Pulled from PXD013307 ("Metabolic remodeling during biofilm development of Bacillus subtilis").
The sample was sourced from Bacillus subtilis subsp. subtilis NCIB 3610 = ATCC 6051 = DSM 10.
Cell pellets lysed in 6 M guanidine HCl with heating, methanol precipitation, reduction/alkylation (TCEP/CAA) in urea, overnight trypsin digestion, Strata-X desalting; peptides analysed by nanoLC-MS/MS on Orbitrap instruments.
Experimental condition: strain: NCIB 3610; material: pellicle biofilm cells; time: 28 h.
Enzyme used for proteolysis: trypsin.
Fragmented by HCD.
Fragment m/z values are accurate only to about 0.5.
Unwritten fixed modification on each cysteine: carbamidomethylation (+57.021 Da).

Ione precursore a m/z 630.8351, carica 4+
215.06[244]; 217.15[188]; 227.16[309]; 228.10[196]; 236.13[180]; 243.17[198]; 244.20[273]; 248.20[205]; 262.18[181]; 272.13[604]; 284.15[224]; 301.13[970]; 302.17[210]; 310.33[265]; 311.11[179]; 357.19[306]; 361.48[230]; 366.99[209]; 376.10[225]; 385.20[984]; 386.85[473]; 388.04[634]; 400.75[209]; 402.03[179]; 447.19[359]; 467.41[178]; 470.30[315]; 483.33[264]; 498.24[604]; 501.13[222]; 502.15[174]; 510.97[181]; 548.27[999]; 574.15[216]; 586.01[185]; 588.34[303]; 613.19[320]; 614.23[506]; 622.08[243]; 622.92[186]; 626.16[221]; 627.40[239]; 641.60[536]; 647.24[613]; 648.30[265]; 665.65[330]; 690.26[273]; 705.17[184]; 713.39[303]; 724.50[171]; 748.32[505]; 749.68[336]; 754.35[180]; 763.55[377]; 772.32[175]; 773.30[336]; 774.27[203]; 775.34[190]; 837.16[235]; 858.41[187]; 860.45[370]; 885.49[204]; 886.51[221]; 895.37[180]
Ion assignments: {"548.27": "y5", "301.13": "b2", "388.04": "b3", "647.24": "y6", "641.60": "b11++", "614.23": "b5", "748.32": "y7", "447.19": "y4", "357.19": "b6++", "713.39": "b6", "648.30": "y6 isotope", "376.10": "y3", "501.13": "b4", "248.20": "y2", "895.37": "y8", "724.50": "b13-H2O++"}
Call: YHSLIVKPETLPSCFTVTAQTK (99%)
Mods: only the fixed ones | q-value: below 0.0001 | Protein match: Aminodeoxychorismate/anthranilate synthase component 2 (pabA, P28819) | Location: 127-148 | Species: Bacillus subtilis | Stretches of unproven order: Y1-H2, K7-L11, P12-C14, T21-K22